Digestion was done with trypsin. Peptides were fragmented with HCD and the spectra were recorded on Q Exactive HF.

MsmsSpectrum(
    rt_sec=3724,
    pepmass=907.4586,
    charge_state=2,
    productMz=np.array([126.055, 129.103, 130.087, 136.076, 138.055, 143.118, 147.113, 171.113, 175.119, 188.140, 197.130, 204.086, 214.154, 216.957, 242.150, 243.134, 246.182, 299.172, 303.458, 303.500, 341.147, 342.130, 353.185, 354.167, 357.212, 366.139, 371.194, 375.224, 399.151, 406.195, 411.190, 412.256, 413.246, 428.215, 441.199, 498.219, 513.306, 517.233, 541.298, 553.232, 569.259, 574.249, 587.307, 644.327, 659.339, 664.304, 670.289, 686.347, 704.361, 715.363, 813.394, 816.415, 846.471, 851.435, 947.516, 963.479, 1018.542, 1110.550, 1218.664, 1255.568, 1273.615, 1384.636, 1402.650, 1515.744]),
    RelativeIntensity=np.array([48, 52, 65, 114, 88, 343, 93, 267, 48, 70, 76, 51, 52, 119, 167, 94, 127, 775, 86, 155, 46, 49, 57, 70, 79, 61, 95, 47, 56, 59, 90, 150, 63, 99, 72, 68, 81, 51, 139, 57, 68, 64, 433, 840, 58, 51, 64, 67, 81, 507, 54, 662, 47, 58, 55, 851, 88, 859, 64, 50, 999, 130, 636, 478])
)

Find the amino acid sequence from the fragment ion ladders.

Given a precursor m/z of 907.4586 and a charge of 2+, the neutral mass equals 1812.903 Da.

Beginning at water plus a proton (19.018), read the y ions from the C-terminus:
y1 147.113: +128.095 = K
y2 246.182: +99.069 = V
y3 375.224: +129.042 = E
y5 587.307: +212.083 = a gap consistent with D + P
y6 644.327: +57.020 = G
y7 715.363: +71.036 = A
y8 816.415: +101.052 = T
y9 963.479: +147.064 = F
y10 1110.550: +147.071 = F
y11 1273.615: +163.065 = Y
y12 1402.650: +129.035 = E
y13 1515.744: +113.094 = L/I
Taking the last y ion from MH+ leaves 298.17 = residues left unassigned

Take a proton (1.007) as the start and read the b series from the N-terminus:
b2 171.113: +170.106 = a gap consistent with A + V, or G + L/I
b3 299.172: +128.059 = Q
b4 412.256: +113.084 = L/I
b5 541.298: +129.042 = E
b6 704.361: +163.063 = Y
b7 851.435: +147.074 = F

The steps fix [gap 170.106]QLEYFFTAG[gap 212.083]EVK, where a mass stands for residues that they leave open. Each L may be isoleucine.

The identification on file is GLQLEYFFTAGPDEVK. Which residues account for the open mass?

Gap 170.106 -> GL (170.106)
Gap 212.083 -> PD (212.080)
Total: 1812.893 Da calculated, 1812.903 Da from the precursor.

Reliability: 0.99
Marked peaks:
* 1273.62 = y11
* 1110.55 = y10
* 963.48 = y9
* 644.33 = y6
* 299.17 = b3
* 816.42 = y8
* 1402.65 = y12
* 715.36 = y7
* 1515.74 = y13
* 587.31 = y5
* 143.12 = a2
* 171.11 = b2
* 242.15 = internal LQ
* 412.26 = b4
* 541.30 = b5
* 1384.64 = y12-18
* 246.18 = y2
* 136.08 = immonium Y
* 371.19 = internal QLE
* 243.13 = internal LE
* 147.11 = y1
* 513.31 = a5
* 704.36 = b6
* 357.21 = y3-18
* 441.20 = internal PDEV
* 686.35 = b6-18
* 130.09 = y1-17
* 406.20 = internal LEY
* 851.44 = b7
* 353.19 = internal QLE-18
* 399.15 = internal GPDE
* 813.39 = y14-18^2
* 214.15 = internal LQ-28
* 129.10 = y1-18
* 342.13 = internal PDE
* 375.22 = y3
* 341.15 = internal AGPD